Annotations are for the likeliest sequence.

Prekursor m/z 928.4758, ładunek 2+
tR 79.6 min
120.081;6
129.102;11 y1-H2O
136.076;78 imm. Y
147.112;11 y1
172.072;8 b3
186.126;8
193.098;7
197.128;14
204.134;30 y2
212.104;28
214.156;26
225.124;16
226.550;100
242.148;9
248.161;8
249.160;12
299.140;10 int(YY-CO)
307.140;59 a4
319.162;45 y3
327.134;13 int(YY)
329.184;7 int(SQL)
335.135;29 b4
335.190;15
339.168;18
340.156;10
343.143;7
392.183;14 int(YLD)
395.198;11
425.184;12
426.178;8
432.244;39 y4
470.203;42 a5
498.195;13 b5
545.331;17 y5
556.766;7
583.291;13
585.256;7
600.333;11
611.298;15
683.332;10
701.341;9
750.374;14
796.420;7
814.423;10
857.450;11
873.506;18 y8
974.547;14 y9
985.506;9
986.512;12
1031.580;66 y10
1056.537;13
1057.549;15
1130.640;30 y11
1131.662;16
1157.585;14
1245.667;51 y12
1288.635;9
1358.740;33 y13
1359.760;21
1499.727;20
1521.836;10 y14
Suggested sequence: GGGYYLDVGTSQLIIDGK [near certain, 99%]
Formula: C83H130N20O28 | Monoisotopic mass: 1854.9363 Da | Bond coverage: 13 of 17 | Neutral mass: 1854.937 Da | Stretches of unproven order: S11-L13
Likely also present: QLDPNMTAQFVEFSTK, 2+, precursor 928.45. Ions: 242.148 b2, 248.161 y2, 335.190 y3, 1056.537 y9, 1157.585 y10, 1499.727 y13

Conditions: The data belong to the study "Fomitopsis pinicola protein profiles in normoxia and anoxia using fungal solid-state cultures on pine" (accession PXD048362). The sample was taken from Fomitopsis pinicola. Protease: trypsin. Acquisition was done on Orbitrap Exploris 480.